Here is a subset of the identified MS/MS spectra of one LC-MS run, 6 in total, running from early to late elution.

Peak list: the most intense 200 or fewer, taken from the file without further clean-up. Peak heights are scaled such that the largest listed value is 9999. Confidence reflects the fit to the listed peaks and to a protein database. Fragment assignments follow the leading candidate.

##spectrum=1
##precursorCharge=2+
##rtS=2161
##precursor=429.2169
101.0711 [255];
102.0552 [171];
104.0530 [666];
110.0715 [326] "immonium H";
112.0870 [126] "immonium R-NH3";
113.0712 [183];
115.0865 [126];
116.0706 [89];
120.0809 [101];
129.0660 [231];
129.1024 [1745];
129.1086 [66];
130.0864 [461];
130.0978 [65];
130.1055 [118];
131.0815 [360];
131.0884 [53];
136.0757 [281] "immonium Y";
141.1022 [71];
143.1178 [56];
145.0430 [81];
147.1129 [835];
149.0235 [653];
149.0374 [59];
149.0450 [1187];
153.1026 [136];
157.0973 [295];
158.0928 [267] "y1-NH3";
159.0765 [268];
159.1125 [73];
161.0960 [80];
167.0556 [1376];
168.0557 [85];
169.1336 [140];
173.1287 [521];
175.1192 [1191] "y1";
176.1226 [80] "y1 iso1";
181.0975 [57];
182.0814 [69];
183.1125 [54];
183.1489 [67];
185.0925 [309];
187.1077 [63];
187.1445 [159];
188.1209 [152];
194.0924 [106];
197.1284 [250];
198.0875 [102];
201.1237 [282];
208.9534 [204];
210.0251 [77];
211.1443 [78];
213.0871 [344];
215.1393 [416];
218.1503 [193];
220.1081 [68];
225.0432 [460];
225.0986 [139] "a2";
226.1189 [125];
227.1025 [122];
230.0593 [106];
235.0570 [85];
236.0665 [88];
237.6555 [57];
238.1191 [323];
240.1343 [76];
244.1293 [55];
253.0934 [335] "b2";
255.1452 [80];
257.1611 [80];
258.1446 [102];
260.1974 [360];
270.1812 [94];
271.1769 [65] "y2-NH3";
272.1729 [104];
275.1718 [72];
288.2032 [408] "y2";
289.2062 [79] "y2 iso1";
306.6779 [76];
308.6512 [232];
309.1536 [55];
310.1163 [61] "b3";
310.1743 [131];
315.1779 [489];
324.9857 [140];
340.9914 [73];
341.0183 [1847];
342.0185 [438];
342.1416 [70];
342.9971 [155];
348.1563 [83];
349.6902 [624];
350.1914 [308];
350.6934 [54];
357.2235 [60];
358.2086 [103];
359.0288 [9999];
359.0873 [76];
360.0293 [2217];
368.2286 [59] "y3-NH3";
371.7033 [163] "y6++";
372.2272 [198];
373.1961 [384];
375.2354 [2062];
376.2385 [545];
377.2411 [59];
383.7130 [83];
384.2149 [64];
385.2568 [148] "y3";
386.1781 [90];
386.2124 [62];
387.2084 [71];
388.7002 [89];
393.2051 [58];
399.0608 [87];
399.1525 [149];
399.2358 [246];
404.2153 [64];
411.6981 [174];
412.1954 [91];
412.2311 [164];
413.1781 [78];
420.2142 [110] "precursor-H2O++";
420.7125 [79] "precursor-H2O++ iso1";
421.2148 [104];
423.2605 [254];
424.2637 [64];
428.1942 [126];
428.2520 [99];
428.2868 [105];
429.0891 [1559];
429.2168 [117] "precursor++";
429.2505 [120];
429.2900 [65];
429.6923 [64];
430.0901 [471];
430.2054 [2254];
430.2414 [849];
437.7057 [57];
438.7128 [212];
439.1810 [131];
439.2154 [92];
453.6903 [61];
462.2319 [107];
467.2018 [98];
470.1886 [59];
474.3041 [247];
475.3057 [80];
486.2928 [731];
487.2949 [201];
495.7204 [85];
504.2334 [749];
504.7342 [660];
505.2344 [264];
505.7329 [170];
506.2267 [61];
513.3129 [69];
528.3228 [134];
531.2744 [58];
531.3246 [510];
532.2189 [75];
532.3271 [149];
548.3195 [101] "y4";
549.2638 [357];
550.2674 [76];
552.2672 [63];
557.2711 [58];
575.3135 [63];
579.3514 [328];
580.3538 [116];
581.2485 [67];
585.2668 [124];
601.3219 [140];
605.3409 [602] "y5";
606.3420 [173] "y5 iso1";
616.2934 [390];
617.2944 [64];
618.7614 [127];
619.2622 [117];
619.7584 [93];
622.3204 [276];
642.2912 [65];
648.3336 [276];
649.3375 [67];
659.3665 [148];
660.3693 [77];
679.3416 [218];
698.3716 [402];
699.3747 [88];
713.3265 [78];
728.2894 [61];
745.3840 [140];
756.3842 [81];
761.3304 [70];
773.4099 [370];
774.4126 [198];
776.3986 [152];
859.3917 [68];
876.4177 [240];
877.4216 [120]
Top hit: DHGYPLR, strong, 90%

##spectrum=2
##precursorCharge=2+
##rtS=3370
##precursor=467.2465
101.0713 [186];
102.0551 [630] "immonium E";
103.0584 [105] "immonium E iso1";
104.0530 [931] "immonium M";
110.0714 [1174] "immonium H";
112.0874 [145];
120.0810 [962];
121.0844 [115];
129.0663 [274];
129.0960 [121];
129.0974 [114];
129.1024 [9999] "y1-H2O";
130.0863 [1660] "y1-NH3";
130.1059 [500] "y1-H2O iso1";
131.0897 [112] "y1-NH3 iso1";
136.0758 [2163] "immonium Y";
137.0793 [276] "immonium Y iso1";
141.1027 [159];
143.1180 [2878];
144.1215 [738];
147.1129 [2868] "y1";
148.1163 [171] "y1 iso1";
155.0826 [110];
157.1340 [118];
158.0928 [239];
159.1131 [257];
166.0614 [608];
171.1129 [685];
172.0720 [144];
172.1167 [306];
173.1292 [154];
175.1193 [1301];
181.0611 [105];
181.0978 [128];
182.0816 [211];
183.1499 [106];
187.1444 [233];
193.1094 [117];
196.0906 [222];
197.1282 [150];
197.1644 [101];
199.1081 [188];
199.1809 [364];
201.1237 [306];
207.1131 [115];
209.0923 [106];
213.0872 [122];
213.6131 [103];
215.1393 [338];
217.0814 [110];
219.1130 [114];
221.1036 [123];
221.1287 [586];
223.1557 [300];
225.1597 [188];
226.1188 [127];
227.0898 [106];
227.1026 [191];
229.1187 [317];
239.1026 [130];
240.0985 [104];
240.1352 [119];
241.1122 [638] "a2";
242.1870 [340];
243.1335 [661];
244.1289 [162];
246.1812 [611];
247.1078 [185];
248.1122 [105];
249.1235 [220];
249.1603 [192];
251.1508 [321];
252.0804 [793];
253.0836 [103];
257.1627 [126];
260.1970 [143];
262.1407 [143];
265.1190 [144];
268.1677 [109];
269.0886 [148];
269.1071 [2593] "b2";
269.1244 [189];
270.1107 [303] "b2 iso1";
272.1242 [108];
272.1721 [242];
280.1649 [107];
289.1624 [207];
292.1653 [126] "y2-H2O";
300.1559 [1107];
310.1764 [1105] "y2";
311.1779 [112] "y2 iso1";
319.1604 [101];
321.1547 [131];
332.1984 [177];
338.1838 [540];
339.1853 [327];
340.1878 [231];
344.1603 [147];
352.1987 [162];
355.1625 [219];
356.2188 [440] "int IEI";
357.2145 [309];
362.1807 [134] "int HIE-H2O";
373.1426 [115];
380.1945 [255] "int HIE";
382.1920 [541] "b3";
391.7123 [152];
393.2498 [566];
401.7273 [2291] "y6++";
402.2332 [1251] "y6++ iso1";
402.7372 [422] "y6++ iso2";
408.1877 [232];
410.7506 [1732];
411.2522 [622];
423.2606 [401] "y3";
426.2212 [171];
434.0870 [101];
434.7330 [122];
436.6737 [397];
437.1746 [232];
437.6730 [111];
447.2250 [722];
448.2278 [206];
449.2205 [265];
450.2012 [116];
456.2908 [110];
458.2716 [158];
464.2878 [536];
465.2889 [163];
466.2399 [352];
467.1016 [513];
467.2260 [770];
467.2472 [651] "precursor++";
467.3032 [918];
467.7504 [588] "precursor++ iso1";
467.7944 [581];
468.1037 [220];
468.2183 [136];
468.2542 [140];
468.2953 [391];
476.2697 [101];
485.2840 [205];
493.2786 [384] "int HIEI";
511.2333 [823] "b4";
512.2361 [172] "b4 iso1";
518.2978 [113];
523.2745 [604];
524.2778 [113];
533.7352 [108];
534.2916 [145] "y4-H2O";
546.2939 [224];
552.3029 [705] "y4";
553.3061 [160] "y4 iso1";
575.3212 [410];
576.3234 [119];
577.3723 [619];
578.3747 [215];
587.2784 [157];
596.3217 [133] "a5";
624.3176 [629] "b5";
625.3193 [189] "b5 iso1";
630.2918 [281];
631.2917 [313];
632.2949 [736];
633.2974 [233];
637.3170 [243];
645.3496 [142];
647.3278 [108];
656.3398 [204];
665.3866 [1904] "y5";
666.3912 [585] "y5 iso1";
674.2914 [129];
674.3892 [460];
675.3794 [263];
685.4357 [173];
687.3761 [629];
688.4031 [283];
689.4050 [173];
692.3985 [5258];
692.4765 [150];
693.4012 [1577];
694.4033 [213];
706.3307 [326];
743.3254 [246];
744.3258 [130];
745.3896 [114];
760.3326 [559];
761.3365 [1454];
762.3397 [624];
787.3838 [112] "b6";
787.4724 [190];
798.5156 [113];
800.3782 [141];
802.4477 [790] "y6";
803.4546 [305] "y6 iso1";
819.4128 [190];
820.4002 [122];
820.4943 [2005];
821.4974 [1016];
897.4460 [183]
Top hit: MHIEIYK, very strong, 99%

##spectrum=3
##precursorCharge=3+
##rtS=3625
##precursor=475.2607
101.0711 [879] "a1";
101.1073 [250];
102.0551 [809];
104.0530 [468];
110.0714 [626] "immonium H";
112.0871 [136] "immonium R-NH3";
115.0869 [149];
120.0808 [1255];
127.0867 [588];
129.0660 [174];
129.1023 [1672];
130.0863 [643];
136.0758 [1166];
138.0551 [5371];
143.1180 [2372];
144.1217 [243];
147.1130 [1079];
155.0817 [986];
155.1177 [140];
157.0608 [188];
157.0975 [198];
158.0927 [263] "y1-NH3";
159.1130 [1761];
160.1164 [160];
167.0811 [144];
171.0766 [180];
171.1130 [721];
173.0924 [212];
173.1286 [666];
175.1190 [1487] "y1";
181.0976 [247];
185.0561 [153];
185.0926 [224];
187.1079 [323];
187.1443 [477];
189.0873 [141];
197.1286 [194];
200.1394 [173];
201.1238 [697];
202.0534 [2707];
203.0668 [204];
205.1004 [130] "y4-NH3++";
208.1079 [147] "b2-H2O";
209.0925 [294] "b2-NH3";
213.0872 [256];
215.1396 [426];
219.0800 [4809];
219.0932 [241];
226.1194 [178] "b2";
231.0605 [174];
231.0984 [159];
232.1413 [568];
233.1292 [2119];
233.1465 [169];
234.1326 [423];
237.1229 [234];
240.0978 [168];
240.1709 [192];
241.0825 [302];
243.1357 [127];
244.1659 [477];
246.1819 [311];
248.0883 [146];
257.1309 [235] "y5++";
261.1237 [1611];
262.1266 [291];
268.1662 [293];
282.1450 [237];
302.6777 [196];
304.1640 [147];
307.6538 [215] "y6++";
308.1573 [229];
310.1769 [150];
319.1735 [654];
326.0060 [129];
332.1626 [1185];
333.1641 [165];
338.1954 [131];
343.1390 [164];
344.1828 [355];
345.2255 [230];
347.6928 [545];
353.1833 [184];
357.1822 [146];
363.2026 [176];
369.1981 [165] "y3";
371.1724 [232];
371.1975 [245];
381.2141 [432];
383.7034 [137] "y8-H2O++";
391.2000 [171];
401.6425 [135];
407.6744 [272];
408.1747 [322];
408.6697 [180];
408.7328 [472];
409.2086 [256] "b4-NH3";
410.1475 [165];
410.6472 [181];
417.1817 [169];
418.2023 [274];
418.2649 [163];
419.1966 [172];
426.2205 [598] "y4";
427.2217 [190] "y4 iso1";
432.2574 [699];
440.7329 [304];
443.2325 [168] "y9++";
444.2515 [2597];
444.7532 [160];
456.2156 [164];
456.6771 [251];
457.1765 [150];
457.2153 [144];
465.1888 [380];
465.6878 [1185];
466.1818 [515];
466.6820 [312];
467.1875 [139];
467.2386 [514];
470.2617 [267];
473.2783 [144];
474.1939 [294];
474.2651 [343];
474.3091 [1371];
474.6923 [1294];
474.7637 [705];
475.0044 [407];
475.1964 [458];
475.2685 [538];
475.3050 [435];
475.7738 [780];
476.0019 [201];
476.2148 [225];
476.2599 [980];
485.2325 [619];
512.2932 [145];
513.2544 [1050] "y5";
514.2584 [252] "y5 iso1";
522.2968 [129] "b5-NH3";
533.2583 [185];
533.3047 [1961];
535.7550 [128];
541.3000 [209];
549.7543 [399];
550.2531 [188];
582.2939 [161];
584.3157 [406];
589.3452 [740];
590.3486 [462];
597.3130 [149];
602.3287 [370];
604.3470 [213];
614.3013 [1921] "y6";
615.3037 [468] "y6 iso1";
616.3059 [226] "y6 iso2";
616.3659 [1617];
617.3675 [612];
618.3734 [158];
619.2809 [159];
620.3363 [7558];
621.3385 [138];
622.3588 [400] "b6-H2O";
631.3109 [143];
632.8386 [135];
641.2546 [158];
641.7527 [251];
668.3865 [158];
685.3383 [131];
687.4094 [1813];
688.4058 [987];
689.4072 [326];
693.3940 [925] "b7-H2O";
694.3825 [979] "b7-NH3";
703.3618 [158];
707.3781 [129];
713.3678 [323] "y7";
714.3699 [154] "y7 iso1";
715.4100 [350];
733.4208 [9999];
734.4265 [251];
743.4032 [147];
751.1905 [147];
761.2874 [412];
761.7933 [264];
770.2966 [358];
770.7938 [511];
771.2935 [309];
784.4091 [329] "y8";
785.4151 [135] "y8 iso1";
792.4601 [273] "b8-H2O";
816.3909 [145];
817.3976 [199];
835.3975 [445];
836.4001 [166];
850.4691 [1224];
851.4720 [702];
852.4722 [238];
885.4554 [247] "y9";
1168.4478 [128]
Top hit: QPTVLTAVTSGGHR, strong, 90%

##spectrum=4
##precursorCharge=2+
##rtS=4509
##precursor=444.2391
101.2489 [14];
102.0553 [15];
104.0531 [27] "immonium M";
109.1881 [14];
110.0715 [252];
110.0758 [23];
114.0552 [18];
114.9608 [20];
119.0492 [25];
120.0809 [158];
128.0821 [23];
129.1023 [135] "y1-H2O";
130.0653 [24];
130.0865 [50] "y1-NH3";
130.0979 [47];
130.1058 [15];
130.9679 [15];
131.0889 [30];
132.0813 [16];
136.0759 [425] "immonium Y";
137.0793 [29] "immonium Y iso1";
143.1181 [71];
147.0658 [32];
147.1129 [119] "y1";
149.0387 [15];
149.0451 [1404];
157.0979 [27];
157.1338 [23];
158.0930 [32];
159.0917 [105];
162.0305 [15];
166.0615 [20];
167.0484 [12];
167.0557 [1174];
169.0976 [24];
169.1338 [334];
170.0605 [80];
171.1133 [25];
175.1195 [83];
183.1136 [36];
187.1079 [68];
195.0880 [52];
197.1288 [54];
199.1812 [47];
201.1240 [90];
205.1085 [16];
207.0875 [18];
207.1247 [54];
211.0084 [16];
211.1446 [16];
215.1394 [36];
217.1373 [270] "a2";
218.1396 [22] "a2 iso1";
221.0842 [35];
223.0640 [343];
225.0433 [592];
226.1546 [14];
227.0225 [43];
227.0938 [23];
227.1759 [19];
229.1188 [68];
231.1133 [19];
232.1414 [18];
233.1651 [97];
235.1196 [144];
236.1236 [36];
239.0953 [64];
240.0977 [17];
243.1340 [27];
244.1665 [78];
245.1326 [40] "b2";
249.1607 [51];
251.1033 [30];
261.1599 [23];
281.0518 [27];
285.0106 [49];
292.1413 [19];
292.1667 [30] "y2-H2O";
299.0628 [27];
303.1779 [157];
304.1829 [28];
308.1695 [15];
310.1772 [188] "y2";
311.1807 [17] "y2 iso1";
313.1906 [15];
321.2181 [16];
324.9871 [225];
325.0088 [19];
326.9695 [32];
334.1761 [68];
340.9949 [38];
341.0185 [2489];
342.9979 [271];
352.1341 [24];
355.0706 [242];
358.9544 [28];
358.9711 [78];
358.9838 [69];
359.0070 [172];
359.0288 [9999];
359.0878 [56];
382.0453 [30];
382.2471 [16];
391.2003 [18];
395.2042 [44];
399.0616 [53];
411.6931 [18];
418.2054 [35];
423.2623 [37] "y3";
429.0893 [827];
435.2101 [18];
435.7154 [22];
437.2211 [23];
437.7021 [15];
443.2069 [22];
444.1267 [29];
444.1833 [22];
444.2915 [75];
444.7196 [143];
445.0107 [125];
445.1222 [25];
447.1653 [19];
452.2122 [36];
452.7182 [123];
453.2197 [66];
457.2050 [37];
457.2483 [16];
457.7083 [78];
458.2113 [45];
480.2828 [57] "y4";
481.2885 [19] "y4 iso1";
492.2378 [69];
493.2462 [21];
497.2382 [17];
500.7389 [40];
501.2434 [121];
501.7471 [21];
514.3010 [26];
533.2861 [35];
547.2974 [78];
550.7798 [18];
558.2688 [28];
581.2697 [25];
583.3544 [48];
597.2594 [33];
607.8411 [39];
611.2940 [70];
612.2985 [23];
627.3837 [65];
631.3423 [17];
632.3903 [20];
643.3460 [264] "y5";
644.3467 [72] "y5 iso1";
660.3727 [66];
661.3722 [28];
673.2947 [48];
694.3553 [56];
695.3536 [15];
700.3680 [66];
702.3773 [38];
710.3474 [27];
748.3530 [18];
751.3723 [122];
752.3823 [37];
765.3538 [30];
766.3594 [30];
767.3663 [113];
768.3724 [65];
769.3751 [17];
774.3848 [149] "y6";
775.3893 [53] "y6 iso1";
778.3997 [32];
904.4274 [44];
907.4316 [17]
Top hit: LMYGIYK, strong, 90%

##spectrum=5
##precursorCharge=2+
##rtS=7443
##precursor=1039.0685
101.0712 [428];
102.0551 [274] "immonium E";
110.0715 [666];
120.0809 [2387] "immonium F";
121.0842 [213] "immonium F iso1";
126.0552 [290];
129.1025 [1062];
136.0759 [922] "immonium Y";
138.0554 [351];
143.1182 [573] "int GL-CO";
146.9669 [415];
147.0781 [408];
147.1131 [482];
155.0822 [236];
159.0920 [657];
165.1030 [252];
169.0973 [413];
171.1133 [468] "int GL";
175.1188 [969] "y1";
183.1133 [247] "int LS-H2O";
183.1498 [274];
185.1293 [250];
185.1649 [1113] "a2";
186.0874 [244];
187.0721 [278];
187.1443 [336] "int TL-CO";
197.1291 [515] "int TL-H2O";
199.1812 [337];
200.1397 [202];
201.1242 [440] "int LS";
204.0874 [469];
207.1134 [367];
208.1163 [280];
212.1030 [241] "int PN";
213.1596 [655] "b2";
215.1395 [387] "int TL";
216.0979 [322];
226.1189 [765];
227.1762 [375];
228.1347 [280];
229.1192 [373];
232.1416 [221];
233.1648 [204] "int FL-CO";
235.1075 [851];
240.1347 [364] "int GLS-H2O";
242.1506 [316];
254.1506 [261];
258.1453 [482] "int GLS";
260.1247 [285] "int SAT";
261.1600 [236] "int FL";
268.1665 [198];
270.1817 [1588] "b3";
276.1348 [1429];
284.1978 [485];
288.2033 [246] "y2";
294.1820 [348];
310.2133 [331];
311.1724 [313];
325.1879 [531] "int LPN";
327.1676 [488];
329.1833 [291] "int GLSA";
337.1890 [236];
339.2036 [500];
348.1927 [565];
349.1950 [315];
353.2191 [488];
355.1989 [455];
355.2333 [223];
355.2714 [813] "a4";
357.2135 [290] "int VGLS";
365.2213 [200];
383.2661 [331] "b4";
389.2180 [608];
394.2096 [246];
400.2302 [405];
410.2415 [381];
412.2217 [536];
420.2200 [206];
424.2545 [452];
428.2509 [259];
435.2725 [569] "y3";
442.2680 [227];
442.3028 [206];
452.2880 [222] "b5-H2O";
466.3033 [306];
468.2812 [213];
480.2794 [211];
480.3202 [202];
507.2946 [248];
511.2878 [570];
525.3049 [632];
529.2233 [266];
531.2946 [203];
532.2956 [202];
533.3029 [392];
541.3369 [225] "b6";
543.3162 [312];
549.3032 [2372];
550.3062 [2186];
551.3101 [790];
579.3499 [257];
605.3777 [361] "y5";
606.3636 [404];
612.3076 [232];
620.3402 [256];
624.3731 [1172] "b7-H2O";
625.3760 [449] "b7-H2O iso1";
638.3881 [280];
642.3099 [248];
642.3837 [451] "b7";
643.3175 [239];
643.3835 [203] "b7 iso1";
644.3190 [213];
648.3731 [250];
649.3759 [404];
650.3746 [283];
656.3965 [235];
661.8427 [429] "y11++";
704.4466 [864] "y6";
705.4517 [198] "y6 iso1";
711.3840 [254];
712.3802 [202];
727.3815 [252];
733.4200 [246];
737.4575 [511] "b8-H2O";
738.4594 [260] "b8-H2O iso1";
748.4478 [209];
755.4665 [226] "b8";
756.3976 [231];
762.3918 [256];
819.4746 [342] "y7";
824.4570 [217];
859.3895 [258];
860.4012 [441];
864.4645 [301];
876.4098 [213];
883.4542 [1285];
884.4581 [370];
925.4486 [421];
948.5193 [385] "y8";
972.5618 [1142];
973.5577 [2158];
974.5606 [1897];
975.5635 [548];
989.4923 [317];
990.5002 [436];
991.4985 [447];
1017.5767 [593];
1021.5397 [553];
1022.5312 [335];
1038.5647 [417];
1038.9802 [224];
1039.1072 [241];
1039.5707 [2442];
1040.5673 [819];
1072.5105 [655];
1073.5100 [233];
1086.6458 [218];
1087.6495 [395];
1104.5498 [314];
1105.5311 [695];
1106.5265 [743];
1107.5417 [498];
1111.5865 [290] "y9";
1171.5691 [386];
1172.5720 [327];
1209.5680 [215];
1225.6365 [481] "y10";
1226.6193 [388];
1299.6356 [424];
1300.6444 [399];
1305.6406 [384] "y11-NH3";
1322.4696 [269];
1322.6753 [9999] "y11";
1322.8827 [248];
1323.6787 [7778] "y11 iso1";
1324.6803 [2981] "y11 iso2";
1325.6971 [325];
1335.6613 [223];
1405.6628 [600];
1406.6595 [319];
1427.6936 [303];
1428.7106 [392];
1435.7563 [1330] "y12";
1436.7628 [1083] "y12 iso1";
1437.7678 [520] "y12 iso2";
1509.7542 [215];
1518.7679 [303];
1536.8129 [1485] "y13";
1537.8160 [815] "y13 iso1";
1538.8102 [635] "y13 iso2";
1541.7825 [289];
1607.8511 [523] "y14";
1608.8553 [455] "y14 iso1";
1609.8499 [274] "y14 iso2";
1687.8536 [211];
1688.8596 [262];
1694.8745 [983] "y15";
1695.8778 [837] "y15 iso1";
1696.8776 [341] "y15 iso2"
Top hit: LVGLSATLPNYEDVAVFLR, very strong, 99%

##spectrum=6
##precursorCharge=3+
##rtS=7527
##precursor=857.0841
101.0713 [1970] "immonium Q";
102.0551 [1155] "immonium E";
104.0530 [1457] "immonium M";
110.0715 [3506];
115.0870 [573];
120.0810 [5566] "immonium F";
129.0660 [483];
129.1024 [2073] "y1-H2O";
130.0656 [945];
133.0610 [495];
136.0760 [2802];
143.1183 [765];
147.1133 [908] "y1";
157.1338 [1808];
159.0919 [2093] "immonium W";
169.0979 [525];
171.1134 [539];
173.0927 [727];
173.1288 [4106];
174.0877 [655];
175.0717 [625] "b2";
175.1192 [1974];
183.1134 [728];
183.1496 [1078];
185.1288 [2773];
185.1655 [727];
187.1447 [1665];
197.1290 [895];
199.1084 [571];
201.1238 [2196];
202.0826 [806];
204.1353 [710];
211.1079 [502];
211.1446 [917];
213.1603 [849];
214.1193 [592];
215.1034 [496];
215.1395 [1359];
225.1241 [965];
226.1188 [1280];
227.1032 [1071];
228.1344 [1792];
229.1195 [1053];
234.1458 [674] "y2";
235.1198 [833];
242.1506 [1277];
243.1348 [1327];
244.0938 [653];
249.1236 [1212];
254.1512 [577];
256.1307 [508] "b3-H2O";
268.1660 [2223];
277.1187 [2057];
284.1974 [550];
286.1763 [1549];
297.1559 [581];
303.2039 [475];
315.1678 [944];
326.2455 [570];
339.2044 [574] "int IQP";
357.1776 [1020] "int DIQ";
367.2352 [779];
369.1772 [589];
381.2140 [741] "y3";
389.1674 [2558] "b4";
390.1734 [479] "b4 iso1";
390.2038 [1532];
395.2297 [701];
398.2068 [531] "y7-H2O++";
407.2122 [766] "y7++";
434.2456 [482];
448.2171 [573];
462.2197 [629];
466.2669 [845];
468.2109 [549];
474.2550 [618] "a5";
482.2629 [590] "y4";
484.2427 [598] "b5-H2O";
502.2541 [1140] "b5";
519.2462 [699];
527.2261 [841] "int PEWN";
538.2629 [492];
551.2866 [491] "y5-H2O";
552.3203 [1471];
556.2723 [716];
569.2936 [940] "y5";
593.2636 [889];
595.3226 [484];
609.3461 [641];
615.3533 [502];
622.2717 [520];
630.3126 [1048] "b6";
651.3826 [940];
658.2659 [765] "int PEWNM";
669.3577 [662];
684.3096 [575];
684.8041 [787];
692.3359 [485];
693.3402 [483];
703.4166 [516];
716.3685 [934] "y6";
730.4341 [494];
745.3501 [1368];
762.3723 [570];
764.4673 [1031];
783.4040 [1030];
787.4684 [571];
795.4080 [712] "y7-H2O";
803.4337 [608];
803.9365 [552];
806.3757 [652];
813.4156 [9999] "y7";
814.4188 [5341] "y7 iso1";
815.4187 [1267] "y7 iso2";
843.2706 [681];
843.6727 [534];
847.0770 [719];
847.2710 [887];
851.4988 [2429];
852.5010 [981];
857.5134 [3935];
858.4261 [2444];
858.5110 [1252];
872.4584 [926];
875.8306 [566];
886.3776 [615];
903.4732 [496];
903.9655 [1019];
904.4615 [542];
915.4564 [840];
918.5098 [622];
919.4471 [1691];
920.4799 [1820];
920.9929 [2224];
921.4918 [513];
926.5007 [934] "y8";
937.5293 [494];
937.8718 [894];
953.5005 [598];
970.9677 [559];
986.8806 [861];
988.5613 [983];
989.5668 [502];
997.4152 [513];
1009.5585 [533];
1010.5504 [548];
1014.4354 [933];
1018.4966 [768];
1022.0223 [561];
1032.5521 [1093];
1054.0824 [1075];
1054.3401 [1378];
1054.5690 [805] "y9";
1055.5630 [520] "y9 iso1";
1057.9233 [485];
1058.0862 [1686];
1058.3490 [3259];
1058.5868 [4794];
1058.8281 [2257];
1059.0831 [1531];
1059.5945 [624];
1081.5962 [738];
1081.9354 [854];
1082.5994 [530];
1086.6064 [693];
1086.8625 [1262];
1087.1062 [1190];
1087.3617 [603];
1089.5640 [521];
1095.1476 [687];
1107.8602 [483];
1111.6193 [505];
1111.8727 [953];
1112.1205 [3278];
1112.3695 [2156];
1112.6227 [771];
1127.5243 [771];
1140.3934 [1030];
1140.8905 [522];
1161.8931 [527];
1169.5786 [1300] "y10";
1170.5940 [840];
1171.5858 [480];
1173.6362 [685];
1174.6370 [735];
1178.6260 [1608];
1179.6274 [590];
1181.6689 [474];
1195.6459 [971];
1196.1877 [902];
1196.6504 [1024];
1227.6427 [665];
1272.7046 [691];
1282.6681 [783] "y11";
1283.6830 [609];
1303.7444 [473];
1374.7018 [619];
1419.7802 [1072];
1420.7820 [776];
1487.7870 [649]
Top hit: SSVDIQPEWNMLDQIPFSTFSK, very strong, 99%

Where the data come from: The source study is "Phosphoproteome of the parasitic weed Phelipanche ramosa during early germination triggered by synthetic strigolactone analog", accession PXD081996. Digestion of the proteins employed trypsin. Measured on Orbitrap Exploris 240 (HCD).